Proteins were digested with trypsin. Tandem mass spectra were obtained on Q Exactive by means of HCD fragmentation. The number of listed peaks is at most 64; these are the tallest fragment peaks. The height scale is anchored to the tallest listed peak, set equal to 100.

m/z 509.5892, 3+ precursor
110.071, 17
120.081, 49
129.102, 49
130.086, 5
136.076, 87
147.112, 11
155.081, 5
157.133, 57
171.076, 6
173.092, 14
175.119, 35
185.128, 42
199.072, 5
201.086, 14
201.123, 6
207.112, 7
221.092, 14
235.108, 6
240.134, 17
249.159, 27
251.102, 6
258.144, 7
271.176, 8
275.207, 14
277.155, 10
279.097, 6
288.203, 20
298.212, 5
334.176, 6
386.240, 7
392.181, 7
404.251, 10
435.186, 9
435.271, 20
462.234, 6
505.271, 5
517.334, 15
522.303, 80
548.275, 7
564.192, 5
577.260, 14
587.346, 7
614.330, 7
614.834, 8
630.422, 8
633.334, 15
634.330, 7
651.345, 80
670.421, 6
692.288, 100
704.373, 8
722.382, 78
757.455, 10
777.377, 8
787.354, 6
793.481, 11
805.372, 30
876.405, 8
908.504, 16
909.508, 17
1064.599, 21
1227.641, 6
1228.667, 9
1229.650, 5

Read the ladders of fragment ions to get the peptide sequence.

The uncharged mass of the precursor at m/z 509.5892 (3+) is 1525.746 Da.

y ladder, read from the C-terminal end, beginning with water plus a proton (19.018):
y1 175.119: +156.101 = R
y2 288.203: +113.084 = L/I
y3 435.271: +147.068 = F
y4 522.303: +87.032 = S
y5 651.345: +129.042 = E
y6 722.382: +71.037 = A
Step from the last y ion to MH+: 804.37 = an unread stretch

b series, reading in from the N-terminus, initial value a proton (1.007):
b2 258.144: +257.137 = perhaps E + K, or R + T (order unknown)
b4 462.234: +204.090 = perhaps F + G (order unknown)
b5 577.260: +115.026 = D
b6 692.288: +115.028 = D
b7 805.372: +113.084 = L/I
b8 876.405: +71.033 = A

That gives {257.137}{204.090}DDLAESFLR; these steps do not settle the rest. L = Leu or Ile.

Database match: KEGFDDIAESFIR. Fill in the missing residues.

257.137 Da is KE, whose residues add up to 257.138.
204.090 Da is GF, whose residues add up to 204.090.
Total: 1525.741 Da calculated, 1525.746 Da from the precursor.

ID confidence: confident
Fragment matches:
mz,ion
175.12,y1
288.20,y2
435.27,y3
522.30,y4
651.35,y5
722.38,y6
258.14,b2
462.23,b4
577.26,b5
692.29,b6
805.37,b7
876.41,b8
271.18,y2-NH3
633.33,y5-H2O
704.37,y6-H2O
240.13,b2-H2O
787.35,b7-H2O
777.38,a7
173.09,int. AE-CO
201.09,int. AE
207.11,int. SF-CO
235.11,int. SF
435.19,int. AESF
120.08,imm F
Probable second peptide in the scan: IALYGVDYLIEKK/3 at m/z 508.96, with y1 147.11, b2 185.13, y2 275.21, b3 298.21, y3 404.25, y4 517.33, y5 630.42, y6 793.48, y7 908.50, y9 1064.60